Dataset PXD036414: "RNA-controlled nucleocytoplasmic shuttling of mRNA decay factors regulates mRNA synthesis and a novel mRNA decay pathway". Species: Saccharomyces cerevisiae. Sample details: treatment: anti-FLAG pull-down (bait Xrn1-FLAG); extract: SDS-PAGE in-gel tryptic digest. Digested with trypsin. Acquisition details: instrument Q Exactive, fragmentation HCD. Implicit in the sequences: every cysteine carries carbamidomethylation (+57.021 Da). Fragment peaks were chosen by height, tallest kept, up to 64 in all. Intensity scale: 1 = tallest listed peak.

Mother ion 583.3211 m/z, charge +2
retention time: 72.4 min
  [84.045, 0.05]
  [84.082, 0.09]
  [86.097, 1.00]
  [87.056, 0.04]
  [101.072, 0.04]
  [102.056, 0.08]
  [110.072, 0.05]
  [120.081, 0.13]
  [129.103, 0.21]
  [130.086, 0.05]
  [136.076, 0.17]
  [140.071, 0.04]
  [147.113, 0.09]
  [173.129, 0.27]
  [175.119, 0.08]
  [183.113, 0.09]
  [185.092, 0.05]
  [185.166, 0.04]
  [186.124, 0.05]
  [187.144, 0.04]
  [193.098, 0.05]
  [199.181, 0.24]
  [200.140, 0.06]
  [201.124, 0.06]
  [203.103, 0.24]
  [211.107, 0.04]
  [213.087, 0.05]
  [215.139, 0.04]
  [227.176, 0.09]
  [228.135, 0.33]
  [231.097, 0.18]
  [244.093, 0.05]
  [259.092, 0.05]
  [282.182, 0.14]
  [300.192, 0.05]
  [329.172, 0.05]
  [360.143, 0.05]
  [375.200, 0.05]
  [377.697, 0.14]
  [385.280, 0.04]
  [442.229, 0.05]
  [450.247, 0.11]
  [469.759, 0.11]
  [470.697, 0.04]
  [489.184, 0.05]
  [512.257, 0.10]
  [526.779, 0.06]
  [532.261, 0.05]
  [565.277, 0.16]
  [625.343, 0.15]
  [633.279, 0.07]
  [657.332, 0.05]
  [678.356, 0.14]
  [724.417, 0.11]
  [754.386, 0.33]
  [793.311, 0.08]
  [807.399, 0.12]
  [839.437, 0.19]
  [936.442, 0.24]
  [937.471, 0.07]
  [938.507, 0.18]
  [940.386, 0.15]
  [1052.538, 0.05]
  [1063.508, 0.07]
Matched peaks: 175.119 = y1 +R, 375.200 = y3 +AE, 512.257 = y4 +H, 625.343 = y5 +I, 724.417 = y6 +V, 839.437 = y7 +D, 938.507 = y8 +V, 469.759 = y8++, 1052.538 = y9 +N, 526.779 = y9++, 228.135 = b2 +IN, 442.229 = b4 +VD, 211.107 = b2-NH3, 200.140 = a2, 84.045 = immonium E-H2O, 86.097 = immonium L/I, 87.056 = immonium N, 102.056 = immonium E, 110.072 = immonium H
Suggested sequence: INVDVIHAER (confident, 99%)
Modified residues: none; Chemical formula: C50H84N16O16; Calculated monoisotopic mass: 1164.6251 Da; Bond coverage: 8 of 9; Protein's organism: Saccharomyces cerevisiae; Precursor neutral mass: 1164.628 Da; Stretches of unproven order: A8-E9
Likely co-fragmented peptide: TEEEIDGAFR/2 at m/z 583.77, with 231.097 = b2, 360.143 = b3, 450.247 = y4, 489.184 = b4, 565.277 = y5, 678.356 = y6, 807.399 = y7, 936.442 = y8